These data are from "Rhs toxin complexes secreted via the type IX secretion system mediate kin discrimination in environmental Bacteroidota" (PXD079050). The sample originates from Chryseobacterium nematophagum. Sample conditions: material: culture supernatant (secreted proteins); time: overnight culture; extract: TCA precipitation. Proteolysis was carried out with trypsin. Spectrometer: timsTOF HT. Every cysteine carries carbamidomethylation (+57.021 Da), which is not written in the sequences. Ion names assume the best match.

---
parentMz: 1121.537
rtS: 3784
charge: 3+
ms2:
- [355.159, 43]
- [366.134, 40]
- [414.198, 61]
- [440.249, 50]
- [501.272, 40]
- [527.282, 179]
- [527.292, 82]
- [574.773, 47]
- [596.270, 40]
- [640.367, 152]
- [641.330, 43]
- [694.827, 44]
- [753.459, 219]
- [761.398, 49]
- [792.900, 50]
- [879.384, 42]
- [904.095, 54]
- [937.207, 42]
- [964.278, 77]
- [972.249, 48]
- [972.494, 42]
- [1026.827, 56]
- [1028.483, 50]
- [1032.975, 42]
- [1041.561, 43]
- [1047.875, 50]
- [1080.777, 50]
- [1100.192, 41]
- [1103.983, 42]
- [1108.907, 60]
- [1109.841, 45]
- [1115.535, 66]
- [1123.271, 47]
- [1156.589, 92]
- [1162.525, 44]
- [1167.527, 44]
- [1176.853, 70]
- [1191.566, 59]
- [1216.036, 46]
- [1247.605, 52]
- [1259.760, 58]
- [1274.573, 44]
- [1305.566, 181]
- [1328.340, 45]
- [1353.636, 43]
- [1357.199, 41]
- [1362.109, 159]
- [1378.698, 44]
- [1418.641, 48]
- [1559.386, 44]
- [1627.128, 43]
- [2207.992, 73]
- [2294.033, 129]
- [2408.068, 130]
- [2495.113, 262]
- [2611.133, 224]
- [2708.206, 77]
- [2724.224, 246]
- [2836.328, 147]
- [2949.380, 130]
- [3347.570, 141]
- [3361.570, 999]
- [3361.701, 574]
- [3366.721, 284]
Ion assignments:
2294.03 y20+
2408.07 y21+
2495.11 y22+
1305.57 y23++
1362.11 y24++
2836.33 y25+
1418.64 y25++
2949.38 y26+
414.20 b4+
527.28 b5+
640.37 b6+
753.46 b7+
1156.59 b11+
1100.19 precursor-CH4SO+++
1115.54 precursor-H2O+++
Call: DAVQLLIDSNSPDLEDSFYKELEFGTGGM(ox)R
Assignment confidence: probable
PTMs: oxidation on M29; Formula: C146H224N36O53S; Calculated monoisotopic mass: 3361.5660 Da; Bond coverage: 8 of 29; Neutral mass: 3361.589 Da; Order not shown by the fragments: D1-Q4, P12-R30